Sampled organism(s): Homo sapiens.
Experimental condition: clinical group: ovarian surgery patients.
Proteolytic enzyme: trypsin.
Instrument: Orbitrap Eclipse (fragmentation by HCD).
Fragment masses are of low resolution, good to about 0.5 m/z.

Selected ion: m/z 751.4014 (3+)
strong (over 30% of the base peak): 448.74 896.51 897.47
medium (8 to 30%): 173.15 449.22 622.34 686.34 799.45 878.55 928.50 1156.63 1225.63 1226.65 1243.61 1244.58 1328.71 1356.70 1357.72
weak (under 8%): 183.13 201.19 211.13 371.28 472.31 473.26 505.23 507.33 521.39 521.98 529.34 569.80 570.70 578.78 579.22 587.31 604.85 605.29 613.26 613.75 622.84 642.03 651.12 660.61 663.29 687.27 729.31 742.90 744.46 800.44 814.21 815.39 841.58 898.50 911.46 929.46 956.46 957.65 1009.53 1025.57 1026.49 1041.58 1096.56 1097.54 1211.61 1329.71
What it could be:
#1 SLNLRETNLDSLPLVDTHSK | 99%
Mods: none | Matched intensity: 77% | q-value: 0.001 | Organism: Homo sapiens | Specificity: one end was not made by the enzyme | Order not shown by the fragments: S1-L2, N3-N8, H18-K20
Matched peaks: 371.28 y3, 472.31 y4, 587.31 y5, 686.34 y6, 799.45 y7, 896.51 y8, 448.74 y8^2+, 1009.53 y9, 1096.56 y10, 1211.61 y11, 201.19 b2, 928.50 b8, 1041.58 b9, 521.39 b9^2+, 1156.63 b10, 578.78 b10^2+, 1243.61 b11, 622.34 b11^2+, 1356.70 b12, 878.55 y8-H2O, 183.13 b2-H2O, 911.46 b8-NH3, 569.80 b10-H2O^2+, 1225.63 b11-H2O, 173.15 a2, 1328.71 a12, 473.26 y4 isotope, 687.27 y6 isotope, 800.44 y7 isotope, 897.47 y8 isotope, 929.46 b8 isotope, 1097.54 y10 isotope, 1226.65 b11-H2O isotope, 1244.58 b11 isotope, 1357.72 b12 isotope